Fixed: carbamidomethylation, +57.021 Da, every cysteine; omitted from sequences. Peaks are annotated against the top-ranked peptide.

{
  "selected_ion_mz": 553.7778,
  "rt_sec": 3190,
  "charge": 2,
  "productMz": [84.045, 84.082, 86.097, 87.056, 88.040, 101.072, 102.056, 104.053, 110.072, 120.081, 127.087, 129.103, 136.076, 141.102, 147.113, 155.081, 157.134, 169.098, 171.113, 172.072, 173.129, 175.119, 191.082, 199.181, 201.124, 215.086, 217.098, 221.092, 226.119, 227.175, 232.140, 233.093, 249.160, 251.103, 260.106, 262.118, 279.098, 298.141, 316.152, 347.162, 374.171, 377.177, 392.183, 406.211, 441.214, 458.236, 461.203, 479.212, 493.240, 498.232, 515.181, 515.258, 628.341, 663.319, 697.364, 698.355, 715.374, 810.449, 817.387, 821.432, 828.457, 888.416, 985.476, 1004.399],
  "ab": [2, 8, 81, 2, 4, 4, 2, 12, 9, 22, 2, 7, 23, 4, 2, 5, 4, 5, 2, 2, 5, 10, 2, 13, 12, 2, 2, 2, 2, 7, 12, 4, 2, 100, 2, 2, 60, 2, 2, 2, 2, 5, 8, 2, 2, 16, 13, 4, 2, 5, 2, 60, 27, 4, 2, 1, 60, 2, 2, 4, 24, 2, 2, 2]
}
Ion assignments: 175.119 is y1; 232.140 is y2; 458.236 is y4; 515.258 is y5; 628.341 is y6; 715.374 is y7; 828.457 is y8; 279.098 is b2; 392.183 is b3; 479.212 is b4; 441.214 is y4-17; 498.232 is y5-17; 697.364 is y7-18; 810.449 is y8-18; 374.171 is b3-18; 461.203 is b4-18; 88.040 is a1; 251.103 is a2; 127.087 is int. GP-28; 155.081 is int. GP; 171.113 is int. LG; 173.129 is int. LS-28; 201.124 is int. LS; 84.045 is imm(E-18); 86.097 is imm(L/I); 102.056 is imm(E); 136.076 is imm(Y)
Proposed peptides:
* DYLSLGPEGR [99%]
Modified residues: none
Formula: C48H75N13O17
Calculated monoisotopic mass: 1105.5404 Da
Explained intensity: 78%
From protein: Ppx/GppA phosphatase (Pden_3989, A1B961)

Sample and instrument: The sample was sourced from Paracoccus denitrificans PD1222. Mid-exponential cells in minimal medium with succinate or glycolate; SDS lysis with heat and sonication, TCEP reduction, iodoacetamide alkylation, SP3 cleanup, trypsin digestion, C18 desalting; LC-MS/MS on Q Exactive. Sample details: strain: PD1222; material: cells; time: mid-exponential phase; extract: SDS lysate, tryptic peptides (SP3). Proteolysis: trypsin. The measurements were made on Q Exactive.